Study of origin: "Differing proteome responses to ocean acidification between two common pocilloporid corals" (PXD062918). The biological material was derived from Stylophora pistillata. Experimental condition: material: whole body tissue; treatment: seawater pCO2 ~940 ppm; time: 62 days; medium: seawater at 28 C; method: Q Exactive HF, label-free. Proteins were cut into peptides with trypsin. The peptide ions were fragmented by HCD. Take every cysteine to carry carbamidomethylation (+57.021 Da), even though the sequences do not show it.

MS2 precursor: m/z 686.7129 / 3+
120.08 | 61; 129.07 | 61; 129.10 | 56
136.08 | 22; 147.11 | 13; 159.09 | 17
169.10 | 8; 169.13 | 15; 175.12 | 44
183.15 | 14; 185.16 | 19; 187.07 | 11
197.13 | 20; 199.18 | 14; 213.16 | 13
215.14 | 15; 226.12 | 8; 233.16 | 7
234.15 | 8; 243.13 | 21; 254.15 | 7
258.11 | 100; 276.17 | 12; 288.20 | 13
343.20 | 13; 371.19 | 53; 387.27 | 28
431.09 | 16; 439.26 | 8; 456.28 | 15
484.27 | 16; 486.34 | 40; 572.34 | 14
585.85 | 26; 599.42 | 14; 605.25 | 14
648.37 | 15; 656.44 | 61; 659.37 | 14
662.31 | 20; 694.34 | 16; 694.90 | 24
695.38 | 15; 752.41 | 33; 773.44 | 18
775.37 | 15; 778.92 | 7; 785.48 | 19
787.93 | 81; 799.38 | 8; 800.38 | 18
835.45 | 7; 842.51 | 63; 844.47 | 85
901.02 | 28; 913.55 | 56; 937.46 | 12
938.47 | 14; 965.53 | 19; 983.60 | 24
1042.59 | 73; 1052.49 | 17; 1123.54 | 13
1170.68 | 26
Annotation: {"120.08": "immonium F", "129.07": "b2", "175.12": "y1", "185.16": "internal LV-CO", "187.07": "internal AD", "213.16": "internal LV", "215.14": "internal EL-CO", "243.13": "internal EL", "258.11": "b3", "276.17": "internal FK", "288.20": "y2", "343.20": "a4", "371.19": "b4", "387.27": "y3", "456.28": "a5", "484.27": "b5", "486.34": "y4", "585.85": "y11²⁺", "599.42": "y5", "656.44": "y6", "659.37": "y12²⁺", "694.90": "y13²⁺", "752.41": "y14²⁺", "778.92": "y15-H2O²⁺", "785.48": "y7", "787.93": "y15²⁺", "842.51": "y8", "844.47": "y16²⁺", "901.02": "y17²⁺", "913.55": "y9", "965.53": "y18²⁺", "1042.59": "y10", "1170.68": "y11"}
Proposed peptide: GAELLADAFKEAGEGLVVLR
Conf.: secure
PTMs: none
Elemental formula: C92H152N24O29
Backbone bonds with an ion: 18 of 19
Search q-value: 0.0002
Protein match: Prohibitin (l(2)37Cc, A0A2B4RV58)